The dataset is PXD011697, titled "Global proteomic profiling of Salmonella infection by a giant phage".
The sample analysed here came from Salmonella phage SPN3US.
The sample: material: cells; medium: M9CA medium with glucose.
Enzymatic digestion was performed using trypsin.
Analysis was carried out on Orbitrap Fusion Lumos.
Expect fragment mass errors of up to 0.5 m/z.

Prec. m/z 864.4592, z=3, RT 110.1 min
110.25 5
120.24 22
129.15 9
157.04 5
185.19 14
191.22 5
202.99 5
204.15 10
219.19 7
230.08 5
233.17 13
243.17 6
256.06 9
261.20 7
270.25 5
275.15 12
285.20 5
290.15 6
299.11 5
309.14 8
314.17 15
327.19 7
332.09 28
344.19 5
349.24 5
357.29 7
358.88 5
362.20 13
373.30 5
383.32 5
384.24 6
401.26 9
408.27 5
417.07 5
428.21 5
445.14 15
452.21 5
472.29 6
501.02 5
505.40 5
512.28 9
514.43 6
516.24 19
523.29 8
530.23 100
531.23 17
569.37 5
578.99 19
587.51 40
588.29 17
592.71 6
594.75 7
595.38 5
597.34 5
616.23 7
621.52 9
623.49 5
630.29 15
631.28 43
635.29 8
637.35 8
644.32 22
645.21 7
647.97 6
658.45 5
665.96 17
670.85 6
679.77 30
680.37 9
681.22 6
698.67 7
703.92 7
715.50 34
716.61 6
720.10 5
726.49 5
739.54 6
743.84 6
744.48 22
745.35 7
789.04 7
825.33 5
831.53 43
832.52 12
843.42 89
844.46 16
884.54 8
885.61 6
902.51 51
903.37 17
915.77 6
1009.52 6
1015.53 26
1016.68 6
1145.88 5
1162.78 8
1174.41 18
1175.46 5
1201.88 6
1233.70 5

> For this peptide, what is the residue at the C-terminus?
Lysine, K.

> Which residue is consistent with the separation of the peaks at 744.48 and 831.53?
The gap is 87.05, which matches serine (S), residue mass 87.03.

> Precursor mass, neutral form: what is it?
(m/z − 1.00728) × 3 = 2590.356 Da.

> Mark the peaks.
| m/z | ion |
|---|---|
| 204.15 | y_2 +GK |
| 275.15 | y_3 +A |
| 362.20 | y_4 +S |
| 530.23 | y_6 +PA |
| 631.28 | y_7 +T |
| 744.48 | y_8 +L |
| 831.53 | y_9 +S |
| 902.51 | y_10 +A |
| 1015.53 | y_11 +I |
| 1162.78 | y_12 +F |
| 1233.70 | y_13 +A |
| 157.04 | b_2 +GV |
| 597.34 | b_6 |
| 299.11 | b_6^2+ |
| 843.42 | b_8 +FV |
| 1174.41 | b_11 +PSM[Oxidation] |
| 679.77 | b_13^2+ +LA |
| 715.50 | b_14^2+ +A |
| 789.04 | b_15^2+ +F |
| 344.19 | y_4-H2O |
| 512.28 | y_6-H2O |
| 884.54 | y_10-H2O |
| 1009.52 | b_10-H2O |
| 129.15 | a_2 or y_1-H2O |
| 531.23 | y_6 iso1 |
| 745.35 | y_8 iso1 |
| 832.52 | y_9 iso1 |
| 844.46 | b_8 iso1 |
| 903.37 | y_10 iso1 |
| 1016.68 | y_11 iso1 |
| 1175.46 | b_11 iso1 |

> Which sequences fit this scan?
1. GVTTTHFVPSM[Oxidation]LAAFIASLTPASAGK: 0.99

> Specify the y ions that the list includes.
y2, y3, y4, y6, y7, y8, y9, y10, y11, y12 and y13.

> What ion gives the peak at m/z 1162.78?
The ion observed at m/z 1162.78 is y_12. It represents the last 12 residues (FIASLTPASAGK), charge 1+.

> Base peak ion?
m/z 530.23 is assigned as y_6, that is, the last 6 residues (PASAGK), charge 1+.